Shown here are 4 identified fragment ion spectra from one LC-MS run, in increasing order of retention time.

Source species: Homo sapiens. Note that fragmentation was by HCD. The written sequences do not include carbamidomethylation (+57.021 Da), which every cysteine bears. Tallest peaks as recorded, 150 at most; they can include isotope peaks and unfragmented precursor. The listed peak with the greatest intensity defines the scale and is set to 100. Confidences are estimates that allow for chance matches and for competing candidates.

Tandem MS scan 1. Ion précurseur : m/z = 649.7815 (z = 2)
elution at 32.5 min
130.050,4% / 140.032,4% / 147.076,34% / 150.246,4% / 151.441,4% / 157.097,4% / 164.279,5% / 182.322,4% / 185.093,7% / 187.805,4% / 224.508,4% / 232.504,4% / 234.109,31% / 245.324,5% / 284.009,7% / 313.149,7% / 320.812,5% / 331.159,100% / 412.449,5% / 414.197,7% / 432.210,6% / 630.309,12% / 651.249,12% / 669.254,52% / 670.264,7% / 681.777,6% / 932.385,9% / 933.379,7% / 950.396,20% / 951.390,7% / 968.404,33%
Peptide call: NHDSSQPTTPSQ [90%]
Stretches of unproven order: N1-Q6, P7-T8
What each peak is:
- y1-NH3, 130.050
- y1, 147.076
- internal-PS-CO, 157.097
- internal-PS, 185.093
- y2, 234.109
- y3-H2O, 313.149
- y3, 331.159
- y4-H2O, 414.197
- y4, 432.210
- y6, 630.309
- b6, 669.254
- b6 13C, 670.264
- b9-H2O, 950.396
- b9, 968.404

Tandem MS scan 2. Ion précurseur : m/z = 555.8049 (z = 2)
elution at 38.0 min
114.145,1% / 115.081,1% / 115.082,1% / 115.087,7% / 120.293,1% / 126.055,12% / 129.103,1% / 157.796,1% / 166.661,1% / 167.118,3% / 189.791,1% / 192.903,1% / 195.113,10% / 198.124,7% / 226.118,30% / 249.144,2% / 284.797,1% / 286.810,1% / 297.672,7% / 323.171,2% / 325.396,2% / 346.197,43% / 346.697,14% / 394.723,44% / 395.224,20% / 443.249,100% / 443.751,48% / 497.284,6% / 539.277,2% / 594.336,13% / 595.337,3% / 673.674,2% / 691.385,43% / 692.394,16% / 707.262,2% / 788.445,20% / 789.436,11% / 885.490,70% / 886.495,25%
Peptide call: PQPPPPPPQR [99%]
Stretches of unproven order: P1-Q2, P7-R10
What each peak is:
- internal-PP-CO, 167.118
- internal-PP, 195.113
- a2, 198.124
- b2, 226.118
- y5^2, 297.672
- b3, 323.171
- y6^2, 346.197
- y6^2 13C, 346.697
- y7^2, 394.723
- y7^2 13C, 395.224
- y8^2, 443.249
- y8^2 13C, 443.751
- y4, 497.284
- y5, 594.336
- y5 13C, 595.337
- y6, 691.385
- y6 13C, 692.394
- y7, 788.445
- y8, 885.490
- y8 13C, 886.495

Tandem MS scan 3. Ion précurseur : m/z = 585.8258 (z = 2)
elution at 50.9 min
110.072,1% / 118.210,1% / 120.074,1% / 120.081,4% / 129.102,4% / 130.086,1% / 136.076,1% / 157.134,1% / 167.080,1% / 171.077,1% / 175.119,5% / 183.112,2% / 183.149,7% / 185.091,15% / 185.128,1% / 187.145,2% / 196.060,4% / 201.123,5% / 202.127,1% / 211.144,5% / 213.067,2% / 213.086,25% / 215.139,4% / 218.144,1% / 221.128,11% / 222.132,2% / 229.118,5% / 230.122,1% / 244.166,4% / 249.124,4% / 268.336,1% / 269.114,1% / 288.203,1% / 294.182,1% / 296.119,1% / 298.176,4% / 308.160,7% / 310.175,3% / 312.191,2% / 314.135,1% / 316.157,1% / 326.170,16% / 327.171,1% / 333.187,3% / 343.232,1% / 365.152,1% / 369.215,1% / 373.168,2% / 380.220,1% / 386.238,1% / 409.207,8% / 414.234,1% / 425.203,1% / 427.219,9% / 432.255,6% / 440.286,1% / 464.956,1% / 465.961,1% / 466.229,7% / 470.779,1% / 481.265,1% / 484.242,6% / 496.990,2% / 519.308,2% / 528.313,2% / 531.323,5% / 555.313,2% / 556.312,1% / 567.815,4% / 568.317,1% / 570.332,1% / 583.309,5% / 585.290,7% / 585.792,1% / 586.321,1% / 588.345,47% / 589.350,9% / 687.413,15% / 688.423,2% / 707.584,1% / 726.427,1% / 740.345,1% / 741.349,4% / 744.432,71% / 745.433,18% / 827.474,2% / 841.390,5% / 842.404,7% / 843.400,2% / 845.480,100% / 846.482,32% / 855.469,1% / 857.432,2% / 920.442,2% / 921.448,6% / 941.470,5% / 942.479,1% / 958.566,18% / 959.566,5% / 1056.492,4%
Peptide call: DPITGVGVVASR [99%]
Stretches of unproven order: A10-S11
What each peak is:
- y1, 175.119
- internal-PI-CO, 183.149
- a2, 185.091
- internal-IT-CO, 187.145
- internal-PI, 211.144
- b2, 213.086
- internal-IT, 215.139
- internal-PIT-H2O, 294.182
- a3, 298.176
- b3-H2O, 308.160
- internal-PIT, 312.191
- y3-NH3, 316.157
- b3, 326.170
- b3 13C, 327.171
- y3, 333.187
- internal-PITG, 369.215
- b4-H2O, 409.207
- b4, 427.219
- y4, 432.255
- b5-H2O, 466.229
- y10-H2O^2, 470.779
- b5, 484.242
- y11-H2O^2, 519.308
- y11^2, 528.313
- y5, 531.323
- a6, 555.313
- a6 13C, 556.312
- y6-H2O, 570.332
- b6, 583.309
- y6, 588.345
- y6 13C, 589.350
- y7, 687.413
- y8-H2O, 726.427
- y8, 744.432
- y8 13C, 745.433
- y9-H2O, 827.474
- y9, 845.480
- y9 13C, 846.482
- y10, 958.566
- y10 13C, 959.566

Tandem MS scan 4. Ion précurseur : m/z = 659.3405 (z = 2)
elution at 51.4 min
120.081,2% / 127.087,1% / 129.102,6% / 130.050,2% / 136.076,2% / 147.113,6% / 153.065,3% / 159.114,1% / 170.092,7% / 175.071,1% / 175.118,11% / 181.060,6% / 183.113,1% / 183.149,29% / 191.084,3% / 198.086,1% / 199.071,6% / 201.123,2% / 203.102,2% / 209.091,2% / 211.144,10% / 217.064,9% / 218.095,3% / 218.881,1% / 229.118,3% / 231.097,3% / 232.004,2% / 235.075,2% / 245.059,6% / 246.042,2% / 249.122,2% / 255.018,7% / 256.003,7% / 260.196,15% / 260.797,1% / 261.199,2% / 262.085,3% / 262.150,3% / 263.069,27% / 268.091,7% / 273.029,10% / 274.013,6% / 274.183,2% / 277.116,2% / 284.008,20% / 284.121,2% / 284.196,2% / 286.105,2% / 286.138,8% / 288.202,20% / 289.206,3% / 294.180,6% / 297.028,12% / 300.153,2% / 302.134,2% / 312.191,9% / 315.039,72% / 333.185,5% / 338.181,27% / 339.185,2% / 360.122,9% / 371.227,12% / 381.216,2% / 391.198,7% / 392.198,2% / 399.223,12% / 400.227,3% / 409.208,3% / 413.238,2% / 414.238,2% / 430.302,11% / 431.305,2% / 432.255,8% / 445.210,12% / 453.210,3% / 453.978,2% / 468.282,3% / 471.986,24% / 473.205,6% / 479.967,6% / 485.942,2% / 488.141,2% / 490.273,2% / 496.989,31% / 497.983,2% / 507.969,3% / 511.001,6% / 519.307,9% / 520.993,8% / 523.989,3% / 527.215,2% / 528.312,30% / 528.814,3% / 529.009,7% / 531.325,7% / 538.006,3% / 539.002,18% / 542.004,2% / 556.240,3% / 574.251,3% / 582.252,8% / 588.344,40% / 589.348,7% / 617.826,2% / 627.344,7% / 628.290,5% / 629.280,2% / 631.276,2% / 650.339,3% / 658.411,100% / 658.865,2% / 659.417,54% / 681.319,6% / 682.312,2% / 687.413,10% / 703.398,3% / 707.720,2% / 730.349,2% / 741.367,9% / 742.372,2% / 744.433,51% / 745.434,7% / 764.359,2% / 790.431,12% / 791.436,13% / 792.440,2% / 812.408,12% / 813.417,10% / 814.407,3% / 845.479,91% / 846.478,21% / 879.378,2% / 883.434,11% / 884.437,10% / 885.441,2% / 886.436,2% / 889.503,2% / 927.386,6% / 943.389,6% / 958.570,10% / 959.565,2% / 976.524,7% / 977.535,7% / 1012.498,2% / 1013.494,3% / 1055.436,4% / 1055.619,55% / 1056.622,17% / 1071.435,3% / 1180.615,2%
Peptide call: M(ox)DPITGVGVVASR [99%]
Stretches of unproven order: M1-D2
What each peak is:
- y1, 175.118
- b2-CH4SO, 199.071
- a2, 235.075
- b2-H2O, 245.059
- y2, 262.150
- b2, 263.069
- internal-PIT-H2O, 294.180
- internal-PIT, 312.191
- y3, 333.185
- b3, 360.122
- internal-ITGV, 371.227
- b4-CH4SO, 409.208
- y4, 432.255
- a4, 445.210
- internal-PITGV, 468.282
- b4, 473.205
- y11-H2O^2, 519.307
- y11^2, 528.312
- y11^2 13C, 528.814
- y5, 531.325
- b5-H2O, 556.240
- b5, 574.251
- y6, 588.344
- y6 13C, 589.348
- precursor-CH4SO^2, 627.344
- b6, 631.276
- precursor-H2O^2, 650.339
- y7, 687.413
- b7, 730.349
- y8, 744.433
- y8 13C, 745.434
- y9, 845.479
- y9 13C, 846.478
- y10, 958.570
- y11, 1055.619
- y11 13C, 1056.622